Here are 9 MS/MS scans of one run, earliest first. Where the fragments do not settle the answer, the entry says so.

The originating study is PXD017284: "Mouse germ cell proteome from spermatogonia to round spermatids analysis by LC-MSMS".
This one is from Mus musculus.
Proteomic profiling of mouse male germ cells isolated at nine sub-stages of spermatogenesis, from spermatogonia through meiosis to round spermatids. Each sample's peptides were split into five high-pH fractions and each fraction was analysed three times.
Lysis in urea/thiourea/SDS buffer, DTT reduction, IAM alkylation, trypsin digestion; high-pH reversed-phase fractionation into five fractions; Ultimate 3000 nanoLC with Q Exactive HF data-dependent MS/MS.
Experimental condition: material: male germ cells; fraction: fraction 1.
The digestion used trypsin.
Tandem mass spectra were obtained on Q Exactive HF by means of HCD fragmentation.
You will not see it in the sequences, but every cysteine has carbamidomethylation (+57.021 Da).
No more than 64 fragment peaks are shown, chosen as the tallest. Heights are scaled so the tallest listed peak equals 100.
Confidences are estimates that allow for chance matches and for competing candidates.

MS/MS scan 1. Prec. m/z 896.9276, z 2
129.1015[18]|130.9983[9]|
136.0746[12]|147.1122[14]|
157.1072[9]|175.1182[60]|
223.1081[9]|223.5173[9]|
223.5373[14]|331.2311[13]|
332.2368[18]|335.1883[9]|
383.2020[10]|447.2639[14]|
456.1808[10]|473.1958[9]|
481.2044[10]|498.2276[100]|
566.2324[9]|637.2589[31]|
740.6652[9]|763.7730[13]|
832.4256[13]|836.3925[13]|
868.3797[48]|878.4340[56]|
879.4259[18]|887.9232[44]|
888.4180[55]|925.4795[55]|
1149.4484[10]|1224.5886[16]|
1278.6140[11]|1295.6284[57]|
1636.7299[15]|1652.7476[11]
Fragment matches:
175.1182 → y1
925.4795 → y9
1224.5886 → y12
1295.6284 → y13
383.2020 → b3
498.2276 → b4
868.3797 → b8
157.1072 → y1-H2O
481.2044 → b4-NH3
887.9232 → prec-H2O++
888.4180 → prec-NH3++
Assignment: RPEDAPSDLSAPHSSAR
Conf.: highly likely

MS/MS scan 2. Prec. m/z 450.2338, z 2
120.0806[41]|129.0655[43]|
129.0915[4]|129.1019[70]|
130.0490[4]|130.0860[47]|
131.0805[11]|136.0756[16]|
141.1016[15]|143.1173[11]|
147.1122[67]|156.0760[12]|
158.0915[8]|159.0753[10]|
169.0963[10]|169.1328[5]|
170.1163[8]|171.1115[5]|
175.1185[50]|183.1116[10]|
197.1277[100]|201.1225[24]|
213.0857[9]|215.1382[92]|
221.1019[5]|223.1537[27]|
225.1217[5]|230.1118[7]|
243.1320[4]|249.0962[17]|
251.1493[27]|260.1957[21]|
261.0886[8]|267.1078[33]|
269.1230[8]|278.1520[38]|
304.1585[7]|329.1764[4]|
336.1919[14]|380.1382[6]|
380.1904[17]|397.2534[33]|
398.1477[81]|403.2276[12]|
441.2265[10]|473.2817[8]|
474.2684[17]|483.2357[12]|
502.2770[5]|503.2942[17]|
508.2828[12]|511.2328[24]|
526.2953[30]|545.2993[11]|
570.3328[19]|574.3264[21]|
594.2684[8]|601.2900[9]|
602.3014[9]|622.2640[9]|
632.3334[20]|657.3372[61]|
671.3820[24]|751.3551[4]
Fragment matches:
147.1122 → y1
260.1957 → y2
397.2534 → y3
526.2953 → y4
657.3372 → y5
243.1320 → b2
129.1019 → y1-H2O
130.0860 → y1-NH3
508.2828 → y4-H2O
225.1217 → b2-H2O
622.2640 → b5-H2O
215.1382 → a2
441.2265 → prec-H2O++
380.1382 → internal-MEH-H2O
380.1904 → internal-EHI
398.1477 → internal-MEH
511.2328 → internal-IMEH
Assignment: EIMEHIK
Conf.: about even
Could also be: ELMEHLK (about even)

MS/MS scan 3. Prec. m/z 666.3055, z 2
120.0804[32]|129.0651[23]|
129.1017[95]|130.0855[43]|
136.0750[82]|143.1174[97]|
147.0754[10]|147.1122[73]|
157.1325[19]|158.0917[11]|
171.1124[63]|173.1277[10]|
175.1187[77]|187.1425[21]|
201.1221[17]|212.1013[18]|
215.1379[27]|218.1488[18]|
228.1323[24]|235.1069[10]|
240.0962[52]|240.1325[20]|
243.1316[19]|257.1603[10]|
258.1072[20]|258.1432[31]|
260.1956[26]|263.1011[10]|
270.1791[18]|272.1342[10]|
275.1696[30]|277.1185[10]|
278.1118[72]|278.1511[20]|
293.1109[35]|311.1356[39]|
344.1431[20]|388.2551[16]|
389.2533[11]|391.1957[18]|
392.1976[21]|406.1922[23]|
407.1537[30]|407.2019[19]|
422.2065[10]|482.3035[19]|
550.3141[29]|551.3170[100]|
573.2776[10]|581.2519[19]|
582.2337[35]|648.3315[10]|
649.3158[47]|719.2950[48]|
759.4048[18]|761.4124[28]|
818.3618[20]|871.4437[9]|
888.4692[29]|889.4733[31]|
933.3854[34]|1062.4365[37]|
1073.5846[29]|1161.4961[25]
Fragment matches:
147.1122 → y1
278.1511 → y2
422.2065 → y4
582.2337 → y5
719.2950 → y6
818.3618 → y7
933.3854 → y8
1062.4365 → y9
1161.4961 → y10
581.2519 → y10++
171.1124 → b2
270.1791 → b3
129.1017 → y1-H2O
130.0855 → y1-NH3
143.1174 → a2
344.1431 → internal-VED
Assignment: GIVEDVHCGSMK
Conf.: almost certain

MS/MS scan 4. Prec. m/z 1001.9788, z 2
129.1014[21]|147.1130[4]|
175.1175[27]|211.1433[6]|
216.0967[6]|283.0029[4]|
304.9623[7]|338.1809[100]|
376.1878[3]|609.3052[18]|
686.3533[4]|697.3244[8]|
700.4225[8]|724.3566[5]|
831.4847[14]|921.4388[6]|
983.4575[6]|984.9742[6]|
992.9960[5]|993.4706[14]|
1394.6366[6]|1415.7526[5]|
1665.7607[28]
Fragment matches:
175.1175 → y1
338.1809 → y2
609.3052 → y4
697.3244 → y11++
211.1433 → b2
724.3566 → b7
1394.6366 → b13
1665.7607 → b15
993.4706 → prec-NH3++
Assignment: IPLGNDNIQQEGDRDYR
Conf.: highly likely

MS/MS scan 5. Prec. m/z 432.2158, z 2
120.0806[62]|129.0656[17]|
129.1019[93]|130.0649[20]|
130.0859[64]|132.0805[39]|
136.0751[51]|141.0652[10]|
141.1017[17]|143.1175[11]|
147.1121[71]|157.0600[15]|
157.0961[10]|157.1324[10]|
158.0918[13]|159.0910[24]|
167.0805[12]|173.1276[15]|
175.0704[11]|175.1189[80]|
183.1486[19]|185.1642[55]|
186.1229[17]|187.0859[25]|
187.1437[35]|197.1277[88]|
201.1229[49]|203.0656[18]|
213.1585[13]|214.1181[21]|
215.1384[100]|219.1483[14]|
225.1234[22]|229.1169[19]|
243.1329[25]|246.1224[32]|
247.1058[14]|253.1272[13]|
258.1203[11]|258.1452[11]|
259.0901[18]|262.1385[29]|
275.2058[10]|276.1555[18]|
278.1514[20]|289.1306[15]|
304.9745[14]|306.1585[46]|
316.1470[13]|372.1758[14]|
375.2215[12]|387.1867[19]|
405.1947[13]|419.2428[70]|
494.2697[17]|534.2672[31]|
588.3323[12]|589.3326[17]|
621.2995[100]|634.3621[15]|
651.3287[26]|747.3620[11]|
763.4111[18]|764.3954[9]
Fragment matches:
175.1189 → y1
306.1585 → y2
419.2428 → y3
534.2672 → y4
621.2995 → y5
243.1329 → b2
158.0918 → y1-NH3
289.1306 → y2-NH3
225.1234 → b2-H2O
215.1384 → a2
316.1470 → internal-LSD
Assignment: ELSDIMR
Conf.: almost certain

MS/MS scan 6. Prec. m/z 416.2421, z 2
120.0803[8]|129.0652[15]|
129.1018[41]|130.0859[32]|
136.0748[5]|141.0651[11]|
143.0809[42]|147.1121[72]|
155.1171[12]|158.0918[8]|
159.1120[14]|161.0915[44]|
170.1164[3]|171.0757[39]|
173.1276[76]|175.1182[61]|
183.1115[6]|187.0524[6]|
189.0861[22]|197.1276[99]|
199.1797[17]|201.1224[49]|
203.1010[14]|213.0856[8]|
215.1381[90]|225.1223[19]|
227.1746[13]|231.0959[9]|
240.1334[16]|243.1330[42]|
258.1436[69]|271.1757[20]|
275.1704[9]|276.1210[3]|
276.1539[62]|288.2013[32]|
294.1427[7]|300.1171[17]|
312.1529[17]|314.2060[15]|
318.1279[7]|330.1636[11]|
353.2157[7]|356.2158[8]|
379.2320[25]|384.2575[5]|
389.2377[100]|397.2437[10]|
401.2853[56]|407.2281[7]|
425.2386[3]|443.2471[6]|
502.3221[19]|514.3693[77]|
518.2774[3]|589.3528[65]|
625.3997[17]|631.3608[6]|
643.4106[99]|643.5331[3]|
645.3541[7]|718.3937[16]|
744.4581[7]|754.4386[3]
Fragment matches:
147.1121 → y1
276.1539 → y2
389.2377 → y3
502.3221 → y4
589.3528 → y5
718.3937 → y6
243.1330 → b2
330.1636 → b3
443.2471 → b4
129.1018 → y1-H2O
130.0859 → y1-NH3
258.1436 → y2-H2O
225.1223 → b2-H2O
312.1529 → b3-H2O
425.2386 → b4-H2O
215.1381 → a2
314.2060 → internal-SLL
356.2158 → internal-LLE
Assignment: LESLLEK
Conf.: more likely than not
Could also be: ELSILEK (less likely)

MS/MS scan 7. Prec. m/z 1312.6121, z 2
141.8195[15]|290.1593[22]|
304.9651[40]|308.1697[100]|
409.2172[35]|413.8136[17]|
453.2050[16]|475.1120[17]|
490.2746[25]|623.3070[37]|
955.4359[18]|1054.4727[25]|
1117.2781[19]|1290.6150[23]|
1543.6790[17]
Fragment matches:
955.4359 → y9
1290.6150 → y12
308.1697 → b3
409.2172 → b4
623.3070 → b6
290.1593 → b3-H2O
490.2746 → b5-H2O
453.2050 → internal-HTVD
Assignment: AVHTVDFTADNYHVVSGADDYTVK
Conf.: about even

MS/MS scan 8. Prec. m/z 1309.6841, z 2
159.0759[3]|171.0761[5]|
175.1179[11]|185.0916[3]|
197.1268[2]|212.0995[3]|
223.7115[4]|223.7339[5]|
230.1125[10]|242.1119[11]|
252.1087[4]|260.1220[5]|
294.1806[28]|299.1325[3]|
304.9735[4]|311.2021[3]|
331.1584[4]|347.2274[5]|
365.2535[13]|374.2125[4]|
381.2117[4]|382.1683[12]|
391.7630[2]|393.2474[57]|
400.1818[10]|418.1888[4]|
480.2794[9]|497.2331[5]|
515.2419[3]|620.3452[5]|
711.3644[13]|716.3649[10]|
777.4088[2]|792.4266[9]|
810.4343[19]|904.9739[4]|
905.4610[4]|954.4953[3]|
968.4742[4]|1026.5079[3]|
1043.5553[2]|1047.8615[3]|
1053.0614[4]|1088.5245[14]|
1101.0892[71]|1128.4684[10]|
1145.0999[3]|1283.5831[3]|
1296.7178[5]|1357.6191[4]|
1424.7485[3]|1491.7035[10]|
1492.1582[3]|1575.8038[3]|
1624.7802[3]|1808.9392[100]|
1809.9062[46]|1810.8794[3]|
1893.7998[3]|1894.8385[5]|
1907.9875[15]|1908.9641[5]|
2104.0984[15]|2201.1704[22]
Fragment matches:
347.2274 → y3
1043.5553 → y9
1296.7178 → y11
1424.7485 → y12
777.4088 → y13++
1808.9392 → y16
904.9739 → y16++
1907.9875 → y17
954.4953 → y17++
2104.0984 → y19
2201.1704 → y20
1101.0892 → y20++
260.1220 → b3
331.1584 → b4
418.1888 → b5
515.2419 → b6
711.3644 → b8
810.4343 → b9
1575.8038 → b16
171.0761 → b2-H2O
242.1119 → b3-H2O
400.1818 → b5-H2O
497.2331 → b6-H2O
792.4266 → b9-H2O
159.0759 → internal-SA
185.0916 → internal-SP
197.1268 → internal-PV
230.1125 → internal-SAA
294.1806 → internal-PPV
381.2117 → internal-SPPV
393.2474 → internal-PPVV
480.2794 → internal-PVVPS
Assignment: TSAASPPVVPSAEQPRPIVEEELSK
Conf.: highly likely

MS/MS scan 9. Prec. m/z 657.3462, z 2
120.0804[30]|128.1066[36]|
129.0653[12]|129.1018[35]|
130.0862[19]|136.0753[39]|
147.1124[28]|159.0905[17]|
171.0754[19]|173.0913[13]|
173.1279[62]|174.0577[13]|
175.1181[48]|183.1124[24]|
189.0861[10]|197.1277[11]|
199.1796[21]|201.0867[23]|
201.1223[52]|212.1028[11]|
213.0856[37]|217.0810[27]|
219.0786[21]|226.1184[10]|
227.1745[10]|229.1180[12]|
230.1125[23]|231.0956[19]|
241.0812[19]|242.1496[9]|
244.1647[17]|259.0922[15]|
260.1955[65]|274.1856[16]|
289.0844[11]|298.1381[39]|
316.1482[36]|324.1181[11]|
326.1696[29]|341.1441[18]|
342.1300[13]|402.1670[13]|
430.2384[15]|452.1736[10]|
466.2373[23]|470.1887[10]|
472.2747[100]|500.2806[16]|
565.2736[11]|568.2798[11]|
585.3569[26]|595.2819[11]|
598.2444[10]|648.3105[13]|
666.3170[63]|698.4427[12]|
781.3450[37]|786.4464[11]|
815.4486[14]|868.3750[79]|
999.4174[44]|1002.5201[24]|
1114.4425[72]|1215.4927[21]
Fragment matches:
147.1124 → y1
260.1955 → y2
472.2747 → y4
585.3569 → y5
698.4427 → y6
259.0922 → b2
129.1018 → y1-H2O
130.0862 → y1-NH3
241.0812 → b2-H2O
342.1300 → b3-H2O
470.1887 → b4-H2O
598.2444 → b5-H2O
231.0956 → a2
326.1696 → internal-LPD
Assignment: EETQQLLPDLK
Conf.: almost certain